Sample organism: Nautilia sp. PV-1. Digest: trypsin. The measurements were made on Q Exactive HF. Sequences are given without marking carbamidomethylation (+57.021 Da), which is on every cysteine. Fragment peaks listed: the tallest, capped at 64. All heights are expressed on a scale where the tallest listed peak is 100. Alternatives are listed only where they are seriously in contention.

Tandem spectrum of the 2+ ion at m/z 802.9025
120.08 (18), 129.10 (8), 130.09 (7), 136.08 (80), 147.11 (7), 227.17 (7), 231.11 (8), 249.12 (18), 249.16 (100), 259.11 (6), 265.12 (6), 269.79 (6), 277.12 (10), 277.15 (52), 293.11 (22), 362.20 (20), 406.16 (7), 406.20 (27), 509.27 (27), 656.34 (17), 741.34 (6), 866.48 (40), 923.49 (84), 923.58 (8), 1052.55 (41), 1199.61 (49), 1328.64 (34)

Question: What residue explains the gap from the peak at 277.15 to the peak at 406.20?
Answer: Gap: 129.05 | Match: glutamate (E) | Residue mass: 129.04

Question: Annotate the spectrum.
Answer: 147.11 = y1 +K | 362.20 = y4 +GSA | 509.27 = y5 +F | 656.34 = y6 +F | 866.48 = y8 +PL | 923.49 = y9 +G | 1052.55 = y10 +E | 1199.61 = y11 +F | 1328.64 = y12 +E | 277.15 = b2 +IY | 406.20 = b3 +E | 129.10 = y1-H2O | 130.09 = y1-NH3 | 249.16 = a2 | 249.12 = int(EF-CO) | 259.11 = int(EF-H2O) | 265.12 = int(YE-CO) | 277.12 = int(EF) | 293.11 = int(YE) | 406.16 = int(EFE) | 120.08 = imm(F) | 136.08 = imm(Y)

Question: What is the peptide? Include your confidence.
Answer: IYEFEGPLFFGSAK (99%)

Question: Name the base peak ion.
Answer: It is a2 at m/z 249.16: the first 2 residues (IY), charge 1+, minus CO.

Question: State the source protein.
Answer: Sulfate permease family protein (NAMH_1131, B9LA68, Nautilia profundicola), residues 398 to 411.

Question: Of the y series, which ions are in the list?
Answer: y1, y4, y5, y6, y8, y9, y10, y11 and y12.